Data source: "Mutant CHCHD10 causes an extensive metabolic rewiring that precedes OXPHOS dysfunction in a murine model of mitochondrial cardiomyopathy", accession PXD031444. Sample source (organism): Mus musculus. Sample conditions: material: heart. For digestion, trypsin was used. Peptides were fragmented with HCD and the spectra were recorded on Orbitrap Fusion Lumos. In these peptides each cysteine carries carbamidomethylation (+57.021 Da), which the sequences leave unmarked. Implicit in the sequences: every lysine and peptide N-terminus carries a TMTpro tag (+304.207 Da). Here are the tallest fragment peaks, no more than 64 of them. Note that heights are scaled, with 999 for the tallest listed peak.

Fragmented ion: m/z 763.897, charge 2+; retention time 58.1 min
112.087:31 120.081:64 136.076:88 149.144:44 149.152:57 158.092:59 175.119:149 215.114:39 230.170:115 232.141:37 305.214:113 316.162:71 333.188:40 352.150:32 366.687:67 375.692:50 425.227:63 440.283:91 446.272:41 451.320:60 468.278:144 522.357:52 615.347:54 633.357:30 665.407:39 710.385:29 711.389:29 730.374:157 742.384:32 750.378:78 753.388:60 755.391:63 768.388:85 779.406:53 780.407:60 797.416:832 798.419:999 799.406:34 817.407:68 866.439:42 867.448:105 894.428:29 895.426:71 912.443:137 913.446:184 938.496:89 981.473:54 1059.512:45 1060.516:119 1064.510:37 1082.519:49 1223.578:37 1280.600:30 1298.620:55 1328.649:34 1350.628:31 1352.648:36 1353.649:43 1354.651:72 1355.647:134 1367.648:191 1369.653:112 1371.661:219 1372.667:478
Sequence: YFN(+0.98)SYTLTGR (secure)
PTMs: deamidation on N3
Chemical formula: C64[13C]7H104N14[15N]2O21
Monoisotopic mass: 1525.7737 Da
Source protein: ATP synthase F(0) complex subunit k, mitochondrial (Atp5mk, Q78IK2)
Position in protein: 18-27
Taxon: Mus musculus
Fragment assignments:
797.416 → y7
730.374 → b3
175.119 → y1
468.278 → b1
912.443 → y8
305.214 → whole tag
440.283 → a1
136.076 → imm(Y)
316.162 → y3-17
817.407 → b4
120.081 → imm(F)
158.092 → y1-17
615.347 → b2
779.406 → y7-18
1059.512 → y9
446.272 → y4
333.188 → y3
215.114 → y2-17
232.141 → y2
352.150 → internal SYT
112.087 → imm(R-17)
710.385 → y6
894.428 → y8-18